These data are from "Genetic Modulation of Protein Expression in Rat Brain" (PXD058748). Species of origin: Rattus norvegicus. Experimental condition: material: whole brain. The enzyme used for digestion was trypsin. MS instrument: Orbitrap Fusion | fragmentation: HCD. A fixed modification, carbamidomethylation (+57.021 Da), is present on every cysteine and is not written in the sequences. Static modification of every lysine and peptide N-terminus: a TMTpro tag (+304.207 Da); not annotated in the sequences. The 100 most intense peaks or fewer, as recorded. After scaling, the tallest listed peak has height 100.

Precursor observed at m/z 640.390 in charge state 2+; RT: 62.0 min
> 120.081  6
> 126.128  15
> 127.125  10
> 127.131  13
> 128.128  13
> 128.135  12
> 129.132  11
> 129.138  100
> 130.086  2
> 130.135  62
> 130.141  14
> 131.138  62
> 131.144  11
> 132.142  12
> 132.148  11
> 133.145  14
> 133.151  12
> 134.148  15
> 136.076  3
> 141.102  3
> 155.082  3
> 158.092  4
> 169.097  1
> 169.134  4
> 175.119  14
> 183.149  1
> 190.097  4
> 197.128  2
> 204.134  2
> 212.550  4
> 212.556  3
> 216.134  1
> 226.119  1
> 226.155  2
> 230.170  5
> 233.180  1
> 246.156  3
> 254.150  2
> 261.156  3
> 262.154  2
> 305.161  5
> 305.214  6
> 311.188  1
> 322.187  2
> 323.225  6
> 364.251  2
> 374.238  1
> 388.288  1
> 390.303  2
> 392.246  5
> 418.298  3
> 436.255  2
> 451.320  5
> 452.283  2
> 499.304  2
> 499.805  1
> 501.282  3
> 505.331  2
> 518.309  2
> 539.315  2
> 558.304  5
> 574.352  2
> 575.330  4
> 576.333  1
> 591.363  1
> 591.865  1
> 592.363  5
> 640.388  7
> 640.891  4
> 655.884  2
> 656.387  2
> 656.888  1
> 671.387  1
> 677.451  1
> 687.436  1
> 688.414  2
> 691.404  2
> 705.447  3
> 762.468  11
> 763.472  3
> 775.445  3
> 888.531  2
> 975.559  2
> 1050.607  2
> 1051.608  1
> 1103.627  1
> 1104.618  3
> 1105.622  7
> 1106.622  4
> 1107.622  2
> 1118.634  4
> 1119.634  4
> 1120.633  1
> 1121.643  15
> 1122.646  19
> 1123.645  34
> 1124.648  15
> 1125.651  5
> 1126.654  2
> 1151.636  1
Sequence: SLSLGPVFR [99%]
Modifications: only the fixed ones | Calculated monoisotopic mass: 1278.7621 Da | Matched intensity: 70% | Cleavages seen: 7 of 8 | Protein: Rho family-interacting cell polarization regulator 1 (Ripor1, Q4FZU8) | Species: Rattus norvegicus | Residues whose order the peaks leave open: P6-V7
Marked peaks:
  175.119 y1+
  322.187 y2+
  518.309 y4+
  575.330 y5+
  688.414 y6+
  775.445 y7+
  888.531 y8+
  392.246 b1+
  505.331 b2+
  592.363 b3+
  705.447 b4+
  762.468 b5+
  158.092 y1-NH3+
  305.161 y2-NH3+
  501.282 y4-NH3+
  558.304 y5-NH3+
  671.387 y6-NH3+
  436.255 y8-NH3++
  574.352 b3-H2O+
  687.436 b4-H2O+
  364.251 a1+
  677.451 a4+
  640.388 precursor++
  254.150 int. GPV
  120.081 Imm-F
  305.214 whole tag
  126.128 reporter
  127.125 reporter
  127.131 reporter
  128.128 reporter
  128.135 reporter
  129.132 reporter
  129.138 reporter
  130.135 reporter
  130.141 reporter
  131.138 reporter
  131.144 reporter
  132.142 reporter
  132.148 reporter
  133.145 reporter
  133.151 reporter
  134.148 reporter
  576.333 y5+ isotope
  640.891 precursor++ isotope
  763.472 b5+ isotope